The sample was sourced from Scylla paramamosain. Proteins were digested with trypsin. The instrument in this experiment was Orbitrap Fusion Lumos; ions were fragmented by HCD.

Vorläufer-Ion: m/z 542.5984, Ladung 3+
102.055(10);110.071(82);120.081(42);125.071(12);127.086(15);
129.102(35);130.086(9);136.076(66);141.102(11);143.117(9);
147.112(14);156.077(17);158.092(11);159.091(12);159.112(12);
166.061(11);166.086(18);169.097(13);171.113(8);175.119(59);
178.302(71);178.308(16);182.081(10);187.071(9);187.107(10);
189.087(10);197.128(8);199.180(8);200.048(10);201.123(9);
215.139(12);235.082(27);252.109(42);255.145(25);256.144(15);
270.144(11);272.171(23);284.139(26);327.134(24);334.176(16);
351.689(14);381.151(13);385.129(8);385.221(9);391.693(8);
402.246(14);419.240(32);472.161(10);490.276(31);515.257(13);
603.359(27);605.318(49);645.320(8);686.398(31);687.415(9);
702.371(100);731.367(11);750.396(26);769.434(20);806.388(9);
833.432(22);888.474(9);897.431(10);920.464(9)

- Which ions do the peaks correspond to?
  y1 +R (175.119), y2 +P (272.171), y3 +F (419.240), y4 +W (605.318), y5 +P (702.371), y5^2 (351.689), y7 +SV (888.474), b2 +NH (252.109), b3 +E (381.151), y1-NH3 (158.092), y2-NH3 (255.145), b2-NH3 (235.082), int(SV-CO) (159.112), int(SV-H2O) (169.097), int(SV) (187.107), int(VP) (197.128), int(PW-CO) (256.144), int(PW) (284.139), Imm-E (102.055), Imm-H (110.071), Imm-F (120.081), Imm-W (159.091)

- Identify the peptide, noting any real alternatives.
  NHENKDSVPWFPR, probability 99%

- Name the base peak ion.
  The signal at m/z 702.371 is annotated y5: the last 5 residues (PWFPR), charge 1+.

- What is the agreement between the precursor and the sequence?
  The computed m/z is 542.5988; the error is therefore -0.8 ppm.

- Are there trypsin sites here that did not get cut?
  Uncut after K5; total 1.

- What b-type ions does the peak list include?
  b2 and b3.